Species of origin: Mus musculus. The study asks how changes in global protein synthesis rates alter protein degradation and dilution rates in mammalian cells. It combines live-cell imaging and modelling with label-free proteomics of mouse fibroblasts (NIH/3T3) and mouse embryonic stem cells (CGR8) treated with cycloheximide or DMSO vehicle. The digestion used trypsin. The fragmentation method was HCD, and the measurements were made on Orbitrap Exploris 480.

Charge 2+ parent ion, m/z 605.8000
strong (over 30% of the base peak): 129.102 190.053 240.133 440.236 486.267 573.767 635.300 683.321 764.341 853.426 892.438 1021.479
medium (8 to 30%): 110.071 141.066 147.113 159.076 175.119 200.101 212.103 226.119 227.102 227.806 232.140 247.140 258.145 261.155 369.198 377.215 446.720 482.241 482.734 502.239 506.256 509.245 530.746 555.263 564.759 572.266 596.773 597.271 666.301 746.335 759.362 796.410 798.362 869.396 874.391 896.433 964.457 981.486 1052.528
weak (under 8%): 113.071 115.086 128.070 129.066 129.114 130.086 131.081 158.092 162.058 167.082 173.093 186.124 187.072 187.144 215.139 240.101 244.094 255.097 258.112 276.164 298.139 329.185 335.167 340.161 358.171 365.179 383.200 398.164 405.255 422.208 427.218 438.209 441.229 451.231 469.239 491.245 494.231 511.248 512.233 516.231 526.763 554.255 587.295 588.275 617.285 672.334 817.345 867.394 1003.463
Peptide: GTAQGLQDAHGR, almost certain
Mods: none; Chemical formula: C48H79N19O18; Monoisotopic mass: 1209.5850 Da; Precursor error: +0.3 ppm; Share of listed intensity explained: 30%; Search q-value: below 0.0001; Source protein: tRNA endonuclease ANKZF1 (Ankzf1, Q80UU1); Position in protein: 267-278; Protein's organism: Mus musculus; Order taken from the database: G1-T2
Fragment ions: immonium H 110.071 | immonium R 129.114 | a2 131.081 | b2-H2O 141.066 | y1-NH3 158.092 | b2 159.076 | y1 175.119 | b3-H2O 212.103 | y2 232.140 | b4-H2O 340.161 | b4 358.171 | y3 369.198 | b5-NH3 398.164 | y8++ 427.218 | y4 440.236 | y9-H2O++ 482.241 | y9-NH3++ 482.734 | y9++ 491.245 | b6-NH3 511.248 | y10++ 526.763 | y5 555.263 | y6-NH3 666.301 | y6 683.321 | y7 796.410 | y8 853.426 | y9-NH3 964.457 | y9 981.486 | y10 1052.528
Likely also present: KAEQDPEAADSGEPQNK/3 at m/z 605.28, with y1 147.113 | y2 261.155 | y4 486.267 | b5 572.266 | y6 672.334 | y7 759.362 | b7 798.362 | b8 869.396 | y8 874.391